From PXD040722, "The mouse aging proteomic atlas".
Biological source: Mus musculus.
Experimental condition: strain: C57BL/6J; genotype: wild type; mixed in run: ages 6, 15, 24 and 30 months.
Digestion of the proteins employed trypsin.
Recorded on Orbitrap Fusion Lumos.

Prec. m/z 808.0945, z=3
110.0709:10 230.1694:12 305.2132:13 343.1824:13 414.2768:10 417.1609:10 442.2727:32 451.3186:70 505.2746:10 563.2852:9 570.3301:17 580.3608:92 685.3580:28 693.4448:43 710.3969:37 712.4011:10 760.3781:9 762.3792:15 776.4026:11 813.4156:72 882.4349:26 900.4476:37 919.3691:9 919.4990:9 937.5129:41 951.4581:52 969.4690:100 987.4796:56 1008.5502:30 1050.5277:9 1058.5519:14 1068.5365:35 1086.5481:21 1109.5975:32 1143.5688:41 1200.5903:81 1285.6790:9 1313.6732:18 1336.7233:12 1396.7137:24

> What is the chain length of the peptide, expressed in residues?
Residues: 17.

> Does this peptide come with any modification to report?
Yes - a TMTpro tag on the N-terminus and a TMTpro tag on K17.

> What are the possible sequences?
#1 (tmtpro)-HQDQSSVGGLTAEDIEK(tmtpro)	firm

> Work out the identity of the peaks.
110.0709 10 imm. H
230.1694 12 none
305.2132 13 intact tag
343.1824 13 b3²⁺
414.2768 10 a1
417.1609 10 internal TAED
442.2727 32 b1
451.3186 70 y1
505.2746 10 none
563.2852 9 b8-H2O²⁺
570.3301 17 b2
580.3608 92 y2
685.3580 28 b3
693.4448 43 y3
710.3969 37 none
712.4011 10 none
760.3781 9 none
762.3792 15 none
776.4026 11 none
813.4156 72 b4
882.4349 26 b5-H2O
900.4476 37 b5
919.3691 9 none
919.4990 9 y5-H2O
937.5129 41 y5
951.4581 52 none
969.4690 100 b6-H2O
987.4796 56 b6
1008.5502 30 y6
1050.5277 9 none
1058.5519 14 a7
1068.5365 35 b7-H2O
1086.5481 21 b7
1109.5975 32 y7
1143.5688 41 b8
1200.5903 81 b9
1285.6790 9 a10
1313.6732 18 b10
1336.7233 12 y10
1396.7137 24 b11-H2O

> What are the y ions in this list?
y1, y2, y3, y5, y6, y7 and y10.